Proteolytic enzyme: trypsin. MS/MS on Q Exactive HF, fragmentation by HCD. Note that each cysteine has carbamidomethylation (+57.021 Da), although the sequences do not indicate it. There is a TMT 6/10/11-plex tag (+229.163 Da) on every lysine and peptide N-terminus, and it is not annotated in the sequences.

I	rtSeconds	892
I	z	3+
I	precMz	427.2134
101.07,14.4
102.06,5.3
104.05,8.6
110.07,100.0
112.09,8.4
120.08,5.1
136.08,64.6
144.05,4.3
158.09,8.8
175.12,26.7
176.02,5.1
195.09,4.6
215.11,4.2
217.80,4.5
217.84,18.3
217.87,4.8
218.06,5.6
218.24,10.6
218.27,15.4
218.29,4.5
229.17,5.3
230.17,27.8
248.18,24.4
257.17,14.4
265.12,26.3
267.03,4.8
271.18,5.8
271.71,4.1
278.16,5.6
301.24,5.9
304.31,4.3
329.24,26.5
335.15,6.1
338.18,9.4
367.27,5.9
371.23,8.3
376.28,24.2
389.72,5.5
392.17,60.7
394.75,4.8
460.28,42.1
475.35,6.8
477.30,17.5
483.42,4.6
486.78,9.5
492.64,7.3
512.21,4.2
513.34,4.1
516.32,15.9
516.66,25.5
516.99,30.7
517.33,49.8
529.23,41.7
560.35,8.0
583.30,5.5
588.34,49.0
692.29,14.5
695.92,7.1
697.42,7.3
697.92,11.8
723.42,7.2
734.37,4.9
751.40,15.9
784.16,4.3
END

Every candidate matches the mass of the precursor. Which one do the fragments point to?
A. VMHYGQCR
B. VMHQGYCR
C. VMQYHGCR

C. How many b and y ions does each candidate match? 4 for A, 4 for B and 10 for C.

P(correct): 99%
Ions assigned:
101.07: imm Q
104.05: imm M
110.07: imm H
112.09: imm R-NH3
136.08: imm Y
158.09: y1-NH3+
175.12: y1+
195.09: internal-HG
218.06: internal-GC
230.17: whole tag
265.12: y4++
301.24: a1+
329.24: b1+
335.15: y2+
392.17: y3+
460.28: b2+
512.21: y4-NH3+
529.23: y4+
560.35: a3+
588.34: b3+
692.29: y5+
734.37: b4-NH3+
751.40: b4+